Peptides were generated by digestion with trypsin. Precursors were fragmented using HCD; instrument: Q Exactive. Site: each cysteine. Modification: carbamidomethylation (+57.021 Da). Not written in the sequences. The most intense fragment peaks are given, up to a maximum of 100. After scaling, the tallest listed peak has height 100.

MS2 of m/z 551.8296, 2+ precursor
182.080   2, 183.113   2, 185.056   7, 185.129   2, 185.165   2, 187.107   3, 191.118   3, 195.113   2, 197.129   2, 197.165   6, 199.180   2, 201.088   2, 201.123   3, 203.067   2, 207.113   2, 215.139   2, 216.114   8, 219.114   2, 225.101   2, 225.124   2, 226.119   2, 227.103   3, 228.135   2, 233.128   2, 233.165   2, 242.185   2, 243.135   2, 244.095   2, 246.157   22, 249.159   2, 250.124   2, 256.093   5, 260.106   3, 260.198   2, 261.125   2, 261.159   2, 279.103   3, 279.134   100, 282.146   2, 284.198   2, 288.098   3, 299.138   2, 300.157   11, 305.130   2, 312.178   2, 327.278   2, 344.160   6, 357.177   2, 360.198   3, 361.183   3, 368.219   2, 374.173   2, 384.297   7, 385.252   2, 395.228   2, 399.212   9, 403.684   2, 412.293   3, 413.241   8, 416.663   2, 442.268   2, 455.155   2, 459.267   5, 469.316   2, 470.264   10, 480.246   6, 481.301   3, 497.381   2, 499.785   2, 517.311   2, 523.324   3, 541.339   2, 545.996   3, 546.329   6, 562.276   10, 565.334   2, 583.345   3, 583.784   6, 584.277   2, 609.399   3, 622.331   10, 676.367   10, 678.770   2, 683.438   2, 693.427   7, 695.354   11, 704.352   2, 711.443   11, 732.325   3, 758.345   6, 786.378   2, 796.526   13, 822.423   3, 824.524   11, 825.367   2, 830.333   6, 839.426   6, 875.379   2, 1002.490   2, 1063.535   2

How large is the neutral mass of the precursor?
Using (m/z − 1.00728) × 2, the mass is 1101.645 Da.

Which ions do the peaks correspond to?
[(182.08, "y1+"), (279.13, "y2+"), (242.19, "b2+"), (412.29, "b4+"), (541.34, "b5+"), (711.44, "b7+"), (824.52, "b8+"), (261.13, "y2-H2O+"), (523.32, "b5-H2O+"), (693.43, "b7-H2O+"), (384.30, "a4+"), (796.53, "a8+"), (282.15, "GLE-H2O internal"), (284.20, "IGL internal"), (300.16, "GLE internal"), (413.24, "IGLE internal")]

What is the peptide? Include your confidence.
KIGLELGLPY (99%)

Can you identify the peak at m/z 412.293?
The peak at m/z 412.293 comes from b4+, that is, the first 4 residues (KIGL), charge 1+.

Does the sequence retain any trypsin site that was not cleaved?
1 skipped, after K1.

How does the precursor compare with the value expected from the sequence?
+1.1 ppm, based on a calculated m/z of 551.8290.

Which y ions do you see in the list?
y1 and y2.